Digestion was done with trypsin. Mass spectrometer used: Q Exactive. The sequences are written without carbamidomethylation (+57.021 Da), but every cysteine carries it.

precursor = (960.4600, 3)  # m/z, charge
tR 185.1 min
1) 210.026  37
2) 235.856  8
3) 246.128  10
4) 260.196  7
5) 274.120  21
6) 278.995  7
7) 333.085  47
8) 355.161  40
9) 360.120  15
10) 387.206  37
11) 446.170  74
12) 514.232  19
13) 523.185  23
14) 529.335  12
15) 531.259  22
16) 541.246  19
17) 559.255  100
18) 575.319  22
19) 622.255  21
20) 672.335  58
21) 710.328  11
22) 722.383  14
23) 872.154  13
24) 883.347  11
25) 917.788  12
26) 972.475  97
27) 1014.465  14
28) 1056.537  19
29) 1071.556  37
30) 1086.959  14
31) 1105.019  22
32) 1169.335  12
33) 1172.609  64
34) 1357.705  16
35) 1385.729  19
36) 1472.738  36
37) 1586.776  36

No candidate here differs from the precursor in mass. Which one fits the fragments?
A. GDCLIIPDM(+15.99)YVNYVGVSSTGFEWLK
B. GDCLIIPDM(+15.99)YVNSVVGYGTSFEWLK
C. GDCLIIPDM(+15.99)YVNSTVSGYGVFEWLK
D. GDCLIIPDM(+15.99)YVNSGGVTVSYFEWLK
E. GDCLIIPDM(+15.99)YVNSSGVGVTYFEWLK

Candidate D. Matched b and y ions: 9 for A, 10 for B, 10 for C, 13 for D and 10 for E.

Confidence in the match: 0.98
Assigned peaks: b5 at 559.255, y7 at 972.475, b4 at 446.170, y9 at 1172.609, b6 at 672.335, b3 at 333.085, internal-CLI at 387.206, y8 at 1071.556, y13 at 1472.738, y14 at 1586.776, internal-PDM(+15.99)Y at 523.185, a5 at 531.259, y4 at 575.319, internal-PDM(+15.99)YV at 622.255, internal-CL at 274.120, b5-H2O at 541.246, y12 at 1385.729, internal-PDM(+15.99) at 360.120, y5 at 722.383, internal-CL-CO at 246.128, y2 at 260.196